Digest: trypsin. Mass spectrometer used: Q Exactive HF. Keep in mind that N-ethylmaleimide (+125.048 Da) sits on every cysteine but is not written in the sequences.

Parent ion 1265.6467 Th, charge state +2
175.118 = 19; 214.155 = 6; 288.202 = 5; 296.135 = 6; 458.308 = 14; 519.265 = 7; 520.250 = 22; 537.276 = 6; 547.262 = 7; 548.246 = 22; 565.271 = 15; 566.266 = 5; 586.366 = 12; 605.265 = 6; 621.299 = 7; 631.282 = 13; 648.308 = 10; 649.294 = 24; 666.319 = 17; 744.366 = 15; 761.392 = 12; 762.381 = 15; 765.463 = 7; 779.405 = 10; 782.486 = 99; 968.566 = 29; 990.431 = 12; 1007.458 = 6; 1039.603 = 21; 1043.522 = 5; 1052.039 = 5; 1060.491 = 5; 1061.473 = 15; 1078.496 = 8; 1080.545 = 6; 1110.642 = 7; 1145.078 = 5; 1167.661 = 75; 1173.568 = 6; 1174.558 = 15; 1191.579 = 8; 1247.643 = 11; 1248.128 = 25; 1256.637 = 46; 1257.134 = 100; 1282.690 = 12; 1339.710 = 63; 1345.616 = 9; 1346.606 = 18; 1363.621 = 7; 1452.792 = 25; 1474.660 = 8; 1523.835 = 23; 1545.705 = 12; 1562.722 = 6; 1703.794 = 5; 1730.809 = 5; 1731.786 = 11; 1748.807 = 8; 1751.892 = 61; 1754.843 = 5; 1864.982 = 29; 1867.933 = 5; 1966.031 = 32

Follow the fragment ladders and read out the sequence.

Neutral precursor mass: 2529.279 Da, from m/z 1265.6467 at charge 2+.

y ions: C-terminus first, starting mass water plus a proton (19.018):
y1 175.118: +156.100 = R
y2 288.202: +113.084 = L/I
y4 458.308: +170.106 = a gap that could be A + V, or G + L/I
y5 586.366: +128.058 = Q
y7 782.486: +196.120 = a gap that could be P + V
y8 968.566: +186.080 = W
y9 1039.603: +71.037 = A
y10 1110.642: +71.039 = A
y11 1167.661: +57.019 = G
y12 1282.690: +115.029 = D
y13 1339.710: +57.020 = G
y14 1452.792: +113.082 = L/I
y15 1523.835: +71.043 = A
y16 1751.892: +228.057 = C(+125.05)
y17 1864.982: +113.090 = L/I
y18 1966.031: +101.049 = T
Intact peptide (MH+) less the final y ion: 564.26 = a gap of unknown composition

From a start of one proton (1.007), the b ions read from the N-terminal end:
b 565.271: +564.264 = a gap of unknown composition
b 666.319: +101.048 = T
b 779.405: +113.086 = L/I
b 1007.458: +228.053 = C(+125.05)
b 1078.496: +71.038 = A
b 1191.579: +113.083 = L/I
b 1363.621: +172.042 = a gap that could be D + G
b 1562.722: +199.101 = a gap that could be A + Q
b 1748.807: +186.085 = W

From these steps alone: (564.264 Da)TLCALGDGAAW(196.120 Da)Q(170.106 Da)LR. I and L are not distinguished.

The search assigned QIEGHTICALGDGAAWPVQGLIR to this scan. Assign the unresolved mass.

QIEGH accounts for the 564.264 gap (calc. 564.266).
PV accounts for the 196.120 gap (calc. 196.121).
GL accounts for the 170.106 gap (calc. 170.106).
Calculated mass 2529.280 Da; observed 2529.279 Da.

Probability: 0.99
Labelled peaks: {"175.118": "y1", "214.155": "a2", "288.202": "y2", "296.135": "int. GHT", "458.308": "y4", "537.276": "a5", "547.262": "b5-H2O", "548.246": "b5-NH3", "565.271": "b5", "586.366": "y5", "648.308": "b6-H2O", "649.294": "b6-NH3", "666.319": "b6", "761.392": "b7-H2O", "762.381": "b7-NH3", "765.463": "y7-NH3", "779.405": "b7", "782.486": "y7", "968.566": "y8", "990.431": "b8-NH3", "1007.458": "b8", "1039.603": "y9", "1043.522": "y19-NH3^2+", "1052.039": "y19^2+", "1060.491": "b9-H2O", "1061.473": "b9-NH3", "1078.496": "b9", "1080.545": "y20^2+", "1110.642": "y10", "1145.078": "y21^2+", "1167.661": "y11", "1173.568": "b10-H2O", "1174.558": "b10-NH3", "1191.579": "b10", "1256.637": "precursor-H2O^2+", "1257.134": "precursor-NH3^2+", "1282.690": "y12", "1339.710": "y13", "1345.616": "b12-H2O", "1346.606": "b12-NH3", "1363.621": "b12", "1452.792": "y14", "1474.660": "b14-NH3", "1523.835": "y15", "1545.705": "b15-NH3", "1562.722": "b15", "1731.786": "b16-NH3", "1748.807": "b16", "1751.892": "y16", "1864.982": "y17", "1966.031": "y18"}